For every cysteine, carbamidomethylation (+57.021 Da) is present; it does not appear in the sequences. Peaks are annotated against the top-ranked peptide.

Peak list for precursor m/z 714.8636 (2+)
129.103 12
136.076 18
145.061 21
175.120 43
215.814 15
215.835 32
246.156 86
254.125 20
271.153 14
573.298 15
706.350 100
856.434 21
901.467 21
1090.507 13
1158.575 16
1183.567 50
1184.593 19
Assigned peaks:
mz,ion
175.120,y1 +R
246.156,y2 +A
573.298,y5 +PTE
901.467,y9
1158.575,y11 +QE
271.153,b2 +NR
856.434,b8
1183.567,b11 +PTE
254.125,b2-NH3
706.350,precursor-NH3++
145.061,internal-GS
Proposed peptide: NRQEGSLAPTEAR
Probability correct: 0.90
PTMs: none | Molecular formula: C57H97N21O22 | Precursor mass error: +0.7 ppm | Explained intensity: 79% | Bond coverage: 5 of 12 | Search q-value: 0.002

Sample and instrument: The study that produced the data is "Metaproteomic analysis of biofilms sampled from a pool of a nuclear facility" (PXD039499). Sample details: organism: biofilm bacterial community (Sphingomonas, Caulobacter, Acidovorax); material: biofilm scraped from pool wall; setting: storage pool for radioactive materials in a nuclear facility. Protease used: trypsin. Instrument | Q Exactive HF.